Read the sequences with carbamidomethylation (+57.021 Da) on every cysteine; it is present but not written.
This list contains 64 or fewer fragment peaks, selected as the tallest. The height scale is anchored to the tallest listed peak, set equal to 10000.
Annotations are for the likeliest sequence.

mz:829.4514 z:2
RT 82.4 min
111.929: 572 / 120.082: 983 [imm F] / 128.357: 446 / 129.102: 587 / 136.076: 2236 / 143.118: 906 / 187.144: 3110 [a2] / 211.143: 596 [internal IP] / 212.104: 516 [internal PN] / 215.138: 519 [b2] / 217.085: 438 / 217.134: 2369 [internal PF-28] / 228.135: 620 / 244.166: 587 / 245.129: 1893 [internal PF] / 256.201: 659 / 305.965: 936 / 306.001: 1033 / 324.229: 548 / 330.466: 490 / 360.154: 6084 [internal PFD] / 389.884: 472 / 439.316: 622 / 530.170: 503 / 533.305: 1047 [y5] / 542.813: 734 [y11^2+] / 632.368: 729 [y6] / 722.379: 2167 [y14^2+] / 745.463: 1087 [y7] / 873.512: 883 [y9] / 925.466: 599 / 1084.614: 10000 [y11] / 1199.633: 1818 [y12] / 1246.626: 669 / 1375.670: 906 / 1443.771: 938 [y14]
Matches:
* TIPFDPNGALVTSGIR, probability 90%
Mods: none
Molecular formula: C74H120N20O23
Mass error: +2.8 ppm
Share of listed intensity explained: 72%
Bond coverage: 7 of 15
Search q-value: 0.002
Neutral mass: 1656.888 Da
Stretches of unproven order: T1-I2, P3-F4, P6-N7, G8-A9, T12-R16

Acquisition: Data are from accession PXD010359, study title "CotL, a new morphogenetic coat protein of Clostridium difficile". Sample origin: Clostridioides difficile 630. Sample details: strain: 630; material: spores; extract: total spore proteins, urea 8 M. The protease used was trypsin. MS instrument: Q Exactive HF | fragmentation: HCD.